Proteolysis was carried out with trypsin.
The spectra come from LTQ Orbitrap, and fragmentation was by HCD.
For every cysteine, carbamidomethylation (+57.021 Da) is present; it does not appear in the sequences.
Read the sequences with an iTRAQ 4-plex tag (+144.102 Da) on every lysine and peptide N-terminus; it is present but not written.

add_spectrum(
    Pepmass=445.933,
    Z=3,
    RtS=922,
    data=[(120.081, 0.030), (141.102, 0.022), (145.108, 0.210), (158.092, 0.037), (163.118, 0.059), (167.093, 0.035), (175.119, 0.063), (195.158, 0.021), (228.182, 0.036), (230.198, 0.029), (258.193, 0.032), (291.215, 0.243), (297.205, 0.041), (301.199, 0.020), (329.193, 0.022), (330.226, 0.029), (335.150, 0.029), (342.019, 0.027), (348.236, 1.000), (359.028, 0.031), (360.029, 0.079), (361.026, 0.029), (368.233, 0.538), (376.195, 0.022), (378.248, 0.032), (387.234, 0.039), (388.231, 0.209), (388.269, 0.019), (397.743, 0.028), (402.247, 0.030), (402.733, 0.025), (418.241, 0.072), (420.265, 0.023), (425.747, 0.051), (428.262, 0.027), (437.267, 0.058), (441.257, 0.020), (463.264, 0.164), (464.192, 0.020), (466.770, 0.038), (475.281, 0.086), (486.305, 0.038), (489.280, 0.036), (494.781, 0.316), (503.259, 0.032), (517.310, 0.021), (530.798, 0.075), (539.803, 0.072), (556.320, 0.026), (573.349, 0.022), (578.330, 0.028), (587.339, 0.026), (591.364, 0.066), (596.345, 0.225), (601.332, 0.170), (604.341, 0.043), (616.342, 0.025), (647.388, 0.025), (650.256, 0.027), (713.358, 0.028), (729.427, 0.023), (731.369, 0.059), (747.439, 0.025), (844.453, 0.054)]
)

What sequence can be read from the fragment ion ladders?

With a charge of 3+, the precursor at m/z 445.933 amounts to 1334.777 Da as a neutral molecule.

y ions: C-terminus first, starting mass water plus a proton (19.018):
y1 291.215: +272.197 = K(+144.10)
y2 348.236: +57.021 = G
y3 463.264: +115.028 = maybe D
MH+ minus the last y ion: 872.52 = a gap that this step does not resolve

b ladder from the N-terminus, baseline proton = 1.007:
b1 258.193: +257.186 = L/I with the terminal +144.10
b2 387.234: +129.041 = E
b3 486.305: +99.071 = V
b4 601.332: +115.027 = D

From b 601.332, y 463.264 and the neutral mass: 272.20 = K(+144.10)

Combined: LEVDK[115.028]GK. These steps give only the mass of each gap. L is written for L/I.

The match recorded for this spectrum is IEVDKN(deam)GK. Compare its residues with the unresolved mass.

115.028 Da is N(deam), whose residues add up to 115.027.
Whole peptide: calculated 1334.777 Da, measured 1334.777.

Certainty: high
Ion assignments: 348.236 [y2] | 368.233 [y4^2] | 494.781 [b6^2] | 291.215 [y1] | 145.108 [cleaved tag] | 388.231 [internal DK] | 601.332 [b4] | 463.264 [y3] | 475.281 [y6^2] | 530.798 [y7-18^2] | 539.803 [y7^2] | 437.267 [b5^2] | 425.747 [y5^2] | 387.234 [b2] | 466.770 [y6-17^2] | 486.305 [b3] | 258.193 [b1] | 503.259 [internal DKN(deam)] | 230.198 [a1] | 330.226 [y2-18] | 428.262 [b5-18^2] | 616.342 [internal EVDK]